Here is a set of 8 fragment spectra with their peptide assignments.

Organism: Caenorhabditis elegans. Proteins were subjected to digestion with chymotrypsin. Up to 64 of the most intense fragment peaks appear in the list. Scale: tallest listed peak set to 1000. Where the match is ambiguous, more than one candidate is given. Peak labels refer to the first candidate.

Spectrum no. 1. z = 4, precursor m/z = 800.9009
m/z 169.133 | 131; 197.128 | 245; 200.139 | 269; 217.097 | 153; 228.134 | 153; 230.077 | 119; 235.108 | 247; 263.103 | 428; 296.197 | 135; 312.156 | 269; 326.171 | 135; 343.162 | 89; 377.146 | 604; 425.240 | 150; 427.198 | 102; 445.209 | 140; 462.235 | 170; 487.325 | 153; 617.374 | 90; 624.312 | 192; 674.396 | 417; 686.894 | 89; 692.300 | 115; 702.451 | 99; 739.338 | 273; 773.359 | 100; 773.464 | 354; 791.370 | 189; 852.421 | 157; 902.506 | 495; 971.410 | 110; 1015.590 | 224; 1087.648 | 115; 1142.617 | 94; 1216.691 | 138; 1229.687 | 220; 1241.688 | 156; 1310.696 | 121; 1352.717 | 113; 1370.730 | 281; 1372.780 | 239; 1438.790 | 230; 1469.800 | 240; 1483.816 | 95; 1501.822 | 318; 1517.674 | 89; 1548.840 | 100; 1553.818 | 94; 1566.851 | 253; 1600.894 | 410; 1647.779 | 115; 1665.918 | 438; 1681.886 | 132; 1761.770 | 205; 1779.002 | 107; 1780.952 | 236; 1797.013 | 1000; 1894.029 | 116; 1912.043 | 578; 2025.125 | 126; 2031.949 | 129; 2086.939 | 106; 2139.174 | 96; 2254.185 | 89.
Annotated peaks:
ion	m/z
y6	617.37
y7 +G	674.40
y8 +V	773.46
y9 +E	902.51
y10 +I	1015.59
y12 +DV	1229.69
b6	692.30
b7 +V	791.37
b17	1761.77
b20 +PID	2086.94
b7-18	773.36
Match: EDPNHVVPDTGAKGDNDPIDVIEVGSKVAGR (90%)
Bond coverage: 10 of 30
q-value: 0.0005
Protein match: Inorganic pyrophosphatase 1 (pyp-1, Q18680)
Protein positions: 245-275
Cleavage: one end was not made by the enzyme
Residues whose order the peaks leave open: E1-V6, P8-D17, P18-I19, S26-R31

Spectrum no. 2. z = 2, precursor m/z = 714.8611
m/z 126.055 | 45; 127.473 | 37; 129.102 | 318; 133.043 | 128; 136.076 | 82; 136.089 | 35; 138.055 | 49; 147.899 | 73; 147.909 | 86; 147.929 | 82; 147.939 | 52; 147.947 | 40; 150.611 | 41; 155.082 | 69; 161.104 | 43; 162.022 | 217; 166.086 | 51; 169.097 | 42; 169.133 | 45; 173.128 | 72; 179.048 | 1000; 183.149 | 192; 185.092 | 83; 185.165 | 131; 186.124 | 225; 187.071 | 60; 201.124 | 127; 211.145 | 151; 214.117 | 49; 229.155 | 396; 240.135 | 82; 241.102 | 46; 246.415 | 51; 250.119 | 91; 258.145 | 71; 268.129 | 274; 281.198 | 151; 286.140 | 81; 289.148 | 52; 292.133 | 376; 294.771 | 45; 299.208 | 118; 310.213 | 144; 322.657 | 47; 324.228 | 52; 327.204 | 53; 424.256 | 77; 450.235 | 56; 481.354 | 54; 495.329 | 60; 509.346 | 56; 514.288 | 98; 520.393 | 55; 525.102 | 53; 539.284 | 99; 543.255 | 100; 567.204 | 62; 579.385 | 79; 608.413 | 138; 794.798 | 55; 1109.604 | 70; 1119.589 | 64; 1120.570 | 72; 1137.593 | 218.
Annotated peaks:
ion	m/z
y1 +C[+57.0215]	179.05
y2 +L	292.13
b2 +GK	186.12
b3 +L	299.21
b5 +PI	509.35
b6 +V	608.41
b11	1137.59
b2-17	169.10
b3-18	281.20
b11-18	1119.59
b11-17	1120.57
a5	481.35
internal PIV	310.21
internal LPI	324.23
internal IVN	327.20
internal PIVN	424.26
internal PIVND	539.28
immonium C(cam)	133.04
Match: GKLPIVNDNGELC[+57.0215] (99%)
Bond coverage: 6 of 12
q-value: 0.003
Cleavage: one end was not made by the enzyme
Residues whose order the peaks leave open: G1-K2, P4-I5, N7-E11

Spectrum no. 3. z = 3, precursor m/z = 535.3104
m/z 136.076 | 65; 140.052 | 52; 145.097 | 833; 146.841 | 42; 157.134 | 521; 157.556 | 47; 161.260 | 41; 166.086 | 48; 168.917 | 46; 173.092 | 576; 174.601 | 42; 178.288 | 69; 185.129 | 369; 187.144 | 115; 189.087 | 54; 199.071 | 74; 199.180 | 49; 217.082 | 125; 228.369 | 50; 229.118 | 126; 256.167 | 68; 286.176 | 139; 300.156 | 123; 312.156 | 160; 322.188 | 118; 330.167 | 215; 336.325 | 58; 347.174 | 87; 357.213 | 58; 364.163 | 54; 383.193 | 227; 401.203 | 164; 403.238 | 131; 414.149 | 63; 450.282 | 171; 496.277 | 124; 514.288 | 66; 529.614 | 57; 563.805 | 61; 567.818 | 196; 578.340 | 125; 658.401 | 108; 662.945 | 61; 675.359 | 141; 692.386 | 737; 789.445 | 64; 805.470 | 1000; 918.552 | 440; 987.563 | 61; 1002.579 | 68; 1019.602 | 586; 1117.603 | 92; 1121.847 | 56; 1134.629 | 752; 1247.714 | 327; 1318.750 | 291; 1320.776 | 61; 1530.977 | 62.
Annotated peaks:
ion	m/z
y1 +F	166.09
y2 +R	322.19
y3 +K	450.28
y4 +Q	578.34
y5 +N	692.39
y6 +I	805.47
y6(2+)	403.24
y7 +I	918.55
y8 +T	1019.60
y9 +D	1134.63
y9(2+)	567.82
y10 +I	1247.71
y11 +A	1318.75
b2 +TA	173.09
b3 +I	286.18
b4 +A	357.21
y5-17	675.36
y8-17	1002.58
y9-17	1117.60
a2	145.10
internal AI-28	157.13
internal AI	185.13
internal DT-28	189.09
internal DT-18	199.07
internal DT	217.08
internal ID	229.12
internal AIA	256.17
internal AID	300.16
internal IDT-18	312.16
internal IDT	330.17
internal AIDT	401.20
Match: TAIAIDTIINQKRF (99%)
Bond coverage: 12 of 13
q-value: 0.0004
Protein match: ATP synthase subunit alpha, mitochondrial (atp-1, Q9XXK1)
Protein positions: 204-217
Cleavage: one end was not made by the enzyme
Residues whose order the peaks leave open: T1-A2

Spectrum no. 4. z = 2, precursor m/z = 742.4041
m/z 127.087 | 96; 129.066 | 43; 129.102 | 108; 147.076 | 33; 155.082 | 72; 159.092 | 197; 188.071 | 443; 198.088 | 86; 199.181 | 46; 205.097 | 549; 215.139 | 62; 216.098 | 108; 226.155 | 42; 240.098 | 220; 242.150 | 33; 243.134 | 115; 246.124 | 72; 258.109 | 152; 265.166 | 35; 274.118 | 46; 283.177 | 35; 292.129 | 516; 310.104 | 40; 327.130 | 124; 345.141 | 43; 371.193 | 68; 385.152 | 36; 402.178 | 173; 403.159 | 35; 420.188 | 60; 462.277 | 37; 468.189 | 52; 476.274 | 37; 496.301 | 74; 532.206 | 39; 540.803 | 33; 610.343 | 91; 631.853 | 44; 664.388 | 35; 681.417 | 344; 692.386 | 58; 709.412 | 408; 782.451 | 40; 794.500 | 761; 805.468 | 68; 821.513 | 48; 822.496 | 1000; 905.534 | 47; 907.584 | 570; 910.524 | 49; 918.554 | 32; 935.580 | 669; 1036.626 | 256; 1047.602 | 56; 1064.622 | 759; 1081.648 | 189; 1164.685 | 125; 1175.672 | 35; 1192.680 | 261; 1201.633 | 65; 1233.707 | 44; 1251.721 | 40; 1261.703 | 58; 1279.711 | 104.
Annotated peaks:
ion	m/z
y1 +W	205.10
y2 +S	292.13
y3 +Q	420.19
y10	1201.63
b2 +GP	155.08
b3 +K	283.18
b5 +GR	496.30
b6 +N	610.34
b7 +V	709.41
b8 +I	822.50
b9 +I	935.58
b10 +E	1064.62
b11 +Q	1192.68
b12 +S	1279.71
y2-18	274.12
y3-18	402.18
y3-17	403.16
y4-17	532.21
b3-18	265.17
b7-17	692.39
b8-17	805.47
b9-17	918.55
b10-17	1047.60
b12-18	1261.70
b12-17(2+)	631.85
a2	127.09
a7	681.42
a8	794.50
a9	907.58
a10	1036.63
a11	1164.69
a12	1251.72
internal QS-18	198.09
internal IE-28	215.14
internal QS	216.10
internal PK	226.16
internal EQ-18	240.10
internal IE	243.13
internal EQ	258.11
internal EQS-18	327.13
internal EQS	345.14
internal IEQ	371.19
immonium W	159.09
Match: GPKGRNVIIEQSW (99%)
Bond coverage: 10 of 12
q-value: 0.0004
Protein match: Chaperonin homolog Hsp-60, mitochondrial (hsp-60, P50140)
Protein positions: 47-59
Cleavage: one end was not made by the enzyme
Residues whose order the peaks leave open: G1-P2, G4-R5

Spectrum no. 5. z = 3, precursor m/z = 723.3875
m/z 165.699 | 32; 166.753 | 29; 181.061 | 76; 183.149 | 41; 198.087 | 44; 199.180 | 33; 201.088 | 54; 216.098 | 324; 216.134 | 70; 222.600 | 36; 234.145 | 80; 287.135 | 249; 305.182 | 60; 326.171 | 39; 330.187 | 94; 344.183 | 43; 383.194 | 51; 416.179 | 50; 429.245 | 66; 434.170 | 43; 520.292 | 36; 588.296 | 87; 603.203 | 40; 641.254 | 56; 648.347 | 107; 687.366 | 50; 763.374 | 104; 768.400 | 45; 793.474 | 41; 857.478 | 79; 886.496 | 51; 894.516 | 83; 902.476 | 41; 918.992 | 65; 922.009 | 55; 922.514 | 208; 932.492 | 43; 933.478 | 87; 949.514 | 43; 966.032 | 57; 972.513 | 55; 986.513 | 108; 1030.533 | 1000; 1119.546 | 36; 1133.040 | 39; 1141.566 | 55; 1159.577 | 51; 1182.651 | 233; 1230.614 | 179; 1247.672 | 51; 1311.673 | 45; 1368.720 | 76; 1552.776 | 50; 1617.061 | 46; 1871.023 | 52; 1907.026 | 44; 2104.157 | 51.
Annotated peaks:
ion	m/z
y2 +SK	234.15
y3 +A	305.18
y9	972.51
y11 +PI	1182.65
y13 +GE	1368.72
b5	588.30
b6 +V	687.37
b6(2+)	344.18
b8 +IG	857.48
b8(2+)	429.25
b9 +E	986.51
b12 +PID	1311.67
b17(2+)	932.49
y2-18	216.13
b8-64	793.47
b9-64	922.51
b12-64	1247.67
b18-64	1871.02
internal PID	326.17
Match: GRIM[+15.9949]NVIGEPIDERGPIASK (90%)
Bond coverage: 9 of 19
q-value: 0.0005
Protein match: ATP synthase subunit beta, mitochondrial (atp-2, P46561)
Protein positions: 151-170
Cleavage: one end was not made by the enzyme
Residues whose order the peaks leave open: G1-N5, P10-I11, E13-I17, S19-K20

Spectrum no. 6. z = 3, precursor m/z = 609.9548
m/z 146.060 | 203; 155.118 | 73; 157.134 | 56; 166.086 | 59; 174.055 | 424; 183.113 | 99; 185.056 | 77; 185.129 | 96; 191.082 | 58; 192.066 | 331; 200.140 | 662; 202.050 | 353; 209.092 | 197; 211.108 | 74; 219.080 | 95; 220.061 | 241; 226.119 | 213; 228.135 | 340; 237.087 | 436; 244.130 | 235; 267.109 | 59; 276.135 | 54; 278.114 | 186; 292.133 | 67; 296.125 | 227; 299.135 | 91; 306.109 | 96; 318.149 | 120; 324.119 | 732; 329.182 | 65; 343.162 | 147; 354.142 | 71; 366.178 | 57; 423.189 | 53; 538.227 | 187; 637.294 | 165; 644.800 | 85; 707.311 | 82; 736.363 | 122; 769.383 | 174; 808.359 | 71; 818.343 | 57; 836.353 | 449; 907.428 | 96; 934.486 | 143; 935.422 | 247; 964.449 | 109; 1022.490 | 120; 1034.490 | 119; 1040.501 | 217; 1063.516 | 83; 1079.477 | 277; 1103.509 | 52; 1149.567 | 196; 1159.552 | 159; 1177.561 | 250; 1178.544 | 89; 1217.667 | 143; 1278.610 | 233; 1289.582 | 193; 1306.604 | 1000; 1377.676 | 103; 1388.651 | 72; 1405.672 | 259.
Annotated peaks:
ion	m/z
y1 +W[+31.9898]	237.09
y2 +S	324.12
y3 +V	423.19
b2 +NL	228.14
b3 +D	343.16
b7	769.38
b10 +PSS	1040.50
b11 +H	1177.56
b12 +E	1306.60
b13 +V	1405.67
y2-18	306.11
b2-17	211.11
b10-18	1022.49
b11-18	1159.55
b12-17	1289.58
b12-18(2+)	644.80
b13-17	1388.65
a2	200.14
a11	1149.57
a12	1278.61
a13	1377.68
internal DK	244.13
internal HE	267.11
internal PSN	299.14
internal SHE	354.14
internal HEV	366.18
internal PSSHE	538.23
internal PSSHEV	637.29
Match: NLDKPSNPSSHEVVSW[+31.9898] (90%)
Bond coverage: 9 of 15
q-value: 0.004
Protein match: Putative H/ACA ribonucleoprotein complex subunit 4 (dkc-1, O17919)
Protein positions: 81-96
Residues whose order the peaks leave open: N1-L2, K4-N7, P8-S10

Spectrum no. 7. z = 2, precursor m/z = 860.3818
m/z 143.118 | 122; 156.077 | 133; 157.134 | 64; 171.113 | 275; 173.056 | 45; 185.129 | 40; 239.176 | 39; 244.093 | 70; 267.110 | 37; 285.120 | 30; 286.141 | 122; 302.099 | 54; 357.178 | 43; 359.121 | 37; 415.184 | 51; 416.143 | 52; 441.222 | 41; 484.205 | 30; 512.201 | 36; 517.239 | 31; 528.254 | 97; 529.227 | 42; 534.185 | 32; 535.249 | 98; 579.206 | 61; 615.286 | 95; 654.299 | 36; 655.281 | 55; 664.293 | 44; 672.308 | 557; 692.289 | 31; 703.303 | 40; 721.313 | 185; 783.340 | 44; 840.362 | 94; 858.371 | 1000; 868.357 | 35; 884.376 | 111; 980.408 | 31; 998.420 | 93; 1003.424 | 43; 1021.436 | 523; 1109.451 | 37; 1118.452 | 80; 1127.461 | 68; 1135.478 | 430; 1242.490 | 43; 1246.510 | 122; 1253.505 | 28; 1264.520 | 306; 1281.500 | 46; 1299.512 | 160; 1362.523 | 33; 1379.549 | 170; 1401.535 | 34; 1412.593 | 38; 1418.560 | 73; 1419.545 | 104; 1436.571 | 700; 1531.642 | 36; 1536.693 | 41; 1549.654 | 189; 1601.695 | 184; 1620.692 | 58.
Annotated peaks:
ion	m/z
y1 +H	156.08
y2 +E	285.12
y3 +R	441.22
y4 +S	528.25
y5 +S	615.29
y6 +G	672.31
y8 +GE	858.37
y9 +Y	1021.44
y10 +N	1135.48
y11 +E	1264.52
y12 +D	1379.55
y13 +G	1436.57
y14 +I	1549.65
y15 +A	1620.69
b2 +VA	171.11
y2-18	267.11
y6-18	654.30
y6-17	655.28
y7-18	783.34
y8-18	840.36
y9-18	1003.42
y10-17	1118.45
y11-18	1246.51
y12-17	1362.52
y13-18	1418.56
y13-17	1419.55
y14-18	1531.64
a2	143.12
internal AI-28	157.13
internal GD	173.06
internal AI	185.13
internal EN	244.09
internal IGD	286.14
internal GDE	302.10
internal AIGD	357.18
internal DEN	359.12
internal IGDE	415.18
internal GDEN	416.14
Match: VAIGDENYGEGSSREH (99%)
Bond coverage: 14 of 15
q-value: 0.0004
Protein match: Probable aconitate hydratase, mitochondrial (aco-2, P34455)
Protein positions: 652-667
Cleavage: one end was not made by the enzyme
Residues whose order the peaks leave open: G9-E10

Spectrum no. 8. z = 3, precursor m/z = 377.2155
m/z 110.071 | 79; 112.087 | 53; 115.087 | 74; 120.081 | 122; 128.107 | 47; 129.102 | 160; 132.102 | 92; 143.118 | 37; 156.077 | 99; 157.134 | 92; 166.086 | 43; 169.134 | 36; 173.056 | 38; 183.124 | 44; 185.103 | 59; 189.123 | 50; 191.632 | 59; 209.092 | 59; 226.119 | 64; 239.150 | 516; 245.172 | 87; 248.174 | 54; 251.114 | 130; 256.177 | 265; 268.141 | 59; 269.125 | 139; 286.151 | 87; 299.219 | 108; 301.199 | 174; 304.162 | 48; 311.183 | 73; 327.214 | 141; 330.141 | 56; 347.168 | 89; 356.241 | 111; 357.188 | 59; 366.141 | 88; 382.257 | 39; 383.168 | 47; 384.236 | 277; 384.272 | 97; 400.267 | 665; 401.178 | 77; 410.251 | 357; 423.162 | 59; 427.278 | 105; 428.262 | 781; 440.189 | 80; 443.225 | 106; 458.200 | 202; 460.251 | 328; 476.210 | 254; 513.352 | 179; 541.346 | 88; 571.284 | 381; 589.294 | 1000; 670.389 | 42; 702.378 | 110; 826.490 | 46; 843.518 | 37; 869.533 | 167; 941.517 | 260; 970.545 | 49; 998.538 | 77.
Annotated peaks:
ion	m/z
y1 +L	132.10
y2 +G	189.12
y4 +RD	460.25
y5 +E	589.29
y6 +I	702.38
b2 +VR	256.18
b3 +A	327.21
b4 +T	428.26
b5 +I	541.35
b6 +E	670.39
b7 +R	826.49
b8 +D	941.52
b9 +G	998.54
y4-17	443.23
y5-18	571.28
b2-17	239.15
b2-17(2+)	120.08
b4-18	410.25
a3	299.22
a4	400.27
a5	513.35
a9	970.55
internal DG	173.06
internal ER-18	268.14
internal ER	286.15
internal ERD-18	383.17
internal ERD	401.18
internal ERDG	458.20
immonium R-17	112.09
Match: VRATIERDGL (99%)
Bond coverage: 8 of 9
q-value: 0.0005
Protein match: Probable aconitate hydratase, mitochondrial (aco-2, P34455)
Protein positions: 420-429
Cleavage: one end was not made by the enzyme
Residues whose order the peaks leave open: V1-R2